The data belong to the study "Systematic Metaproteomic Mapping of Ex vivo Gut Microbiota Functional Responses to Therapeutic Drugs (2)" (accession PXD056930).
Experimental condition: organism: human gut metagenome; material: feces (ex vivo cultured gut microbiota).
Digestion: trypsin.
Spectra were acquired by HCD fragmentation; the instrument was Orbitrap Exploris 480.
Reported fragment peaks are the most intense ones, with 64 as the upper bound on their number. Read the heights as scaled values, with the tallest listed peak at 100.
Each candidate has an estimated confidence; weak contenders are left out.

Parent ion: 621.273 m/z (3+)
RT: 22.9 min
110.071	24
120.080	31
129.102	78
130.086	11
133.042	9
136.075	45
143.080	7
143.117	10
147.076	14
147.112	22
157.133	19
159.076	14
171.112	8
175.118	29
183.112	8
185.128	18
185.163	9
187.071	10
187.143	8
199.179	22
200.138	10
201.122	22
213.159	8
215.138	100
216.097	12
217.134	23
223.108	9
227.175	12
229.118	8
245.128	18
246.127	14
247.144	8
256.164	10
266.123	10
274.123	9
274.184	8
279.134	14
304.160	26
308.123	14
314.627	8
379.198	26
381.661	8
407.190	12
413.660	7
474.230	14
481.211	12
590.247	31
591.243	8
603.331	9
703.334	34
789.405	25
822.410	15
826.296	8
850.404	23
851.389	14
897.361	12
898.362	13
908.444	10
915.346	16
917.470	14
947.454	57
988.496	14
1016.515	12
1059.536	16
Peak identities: 175.118 y1 +R; 304.160 y2 +E; 590.247 y5 +GND; 703.334 y6 +L; 850.404 y7 +F; 947.454 y8 +P; 474.230 y8^2; 266.123 b2 +HQ; 481.211 b4 +SQ; 314.627 b5^2 +M(ox); 915.346 b8 +ESA; 413.660 b7-H2O^2; 110.071 immonium H; 120.080 immonium F
Candidate: HQSQM(ox)ESAPFLGNDER
Confidence: 0.99
Mods: oxidation on M5
Elemental formula: C76H116N24O29S
Theoretical neutral mass: 1860.8061 Da
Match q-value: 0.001
Residues the ladder does not order: H1-Q2, S3-Q4, E6-A8, G12-D14